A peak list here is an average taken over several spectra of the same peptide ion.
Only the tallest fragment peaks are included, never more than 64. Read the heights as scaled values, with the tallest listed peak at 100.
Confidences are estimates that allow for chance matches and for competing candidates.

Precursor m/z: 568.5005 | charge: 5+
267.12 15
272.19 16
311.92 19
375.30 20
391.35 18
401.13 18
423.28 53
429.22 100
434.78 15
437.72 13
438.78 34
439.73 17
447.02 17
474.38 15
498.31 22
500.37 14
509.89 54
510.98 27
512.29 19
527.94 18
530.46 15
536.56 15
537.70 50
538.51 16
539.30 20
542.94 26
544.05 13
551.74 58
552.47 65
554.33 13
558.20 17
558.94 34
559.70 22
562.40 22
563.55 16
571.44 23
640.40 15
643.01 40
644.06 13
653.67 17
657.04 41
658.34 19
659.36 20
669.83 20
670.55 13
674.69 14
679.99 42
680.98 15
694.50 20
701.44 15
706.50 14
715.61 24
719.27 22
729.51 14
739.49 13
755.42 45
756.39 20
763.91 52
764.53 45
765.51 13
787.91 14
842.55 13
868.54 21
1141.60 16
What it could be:
  HTLLLLHHHPLPAGC(+57.02)SWLDQHSLR 99%
Mods: carbamidomethylation on C15
Elemental formula: C128H196N40O32S
Calculated mass: 2837.4660 Da
Explained intensity: 30%
Bonds covered: 11 of 23
Peak identities: 375.30 y3 +SLR, 512.29 y4 +H, 640.40 y5 +Q, 755.42 y6 +D, 868.54 y7 +L, 527.94 y8^2 +W, 1141.60 y9 +S, 571.44 y9^2, 679.99 y11^2 +GC(+57.02), 715.61 y12^2 +A, 763.91 y13^2 +P, 509.89 y13^3, 551.74 b9^2, 657.04 b11^2 +PL, 756.39 y6 13C

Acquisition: In terms of species, the sample is from Escherichia coli. The peptide ions were fragmented by HCD. Fragment masses are of low resolution, good to about 0.5 m/z.